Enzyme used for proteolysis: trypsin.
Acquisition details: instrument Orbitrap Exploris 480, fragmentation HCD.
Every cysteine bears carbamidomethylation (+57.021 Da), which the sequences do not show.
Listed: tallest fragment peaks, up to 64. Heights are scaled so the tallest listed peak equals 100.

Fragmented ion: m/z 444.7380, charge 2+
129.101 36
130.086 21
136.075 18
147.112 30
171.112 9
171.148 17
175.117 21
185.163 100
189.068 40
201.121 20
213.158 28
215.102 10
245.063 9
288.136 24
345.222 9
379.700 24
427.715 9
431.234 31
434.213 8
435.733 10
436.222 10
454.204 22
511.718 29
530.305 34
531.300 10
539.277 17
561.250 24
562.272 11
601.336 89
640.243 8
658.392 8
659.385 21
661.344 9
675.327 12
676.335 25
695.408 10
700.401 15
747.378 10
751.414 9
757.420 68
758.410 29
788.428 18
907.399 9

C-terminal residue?
Arginine, symbol R.

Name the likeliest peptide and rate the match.
  MGVAVNAAR, probability 99%

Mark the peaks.
y1 (175.12), y4 (431.23), y5 (530.31), y6 (601.34), y7 (700.40), y8 (757.42), b2 (189.07), b3 (288.14), p-H2O^2 (435.73), p-NH3^2 (436.22)

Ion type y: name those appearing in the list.
y1, y4, y5, y6, y7 and y8.

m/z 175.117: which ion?
What appears at m/z 175.117 is y1, namely the last residue (R), charge 1+.

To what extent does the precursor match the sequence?
The expected m/z is 444.7396, making the error -3.7 ppm.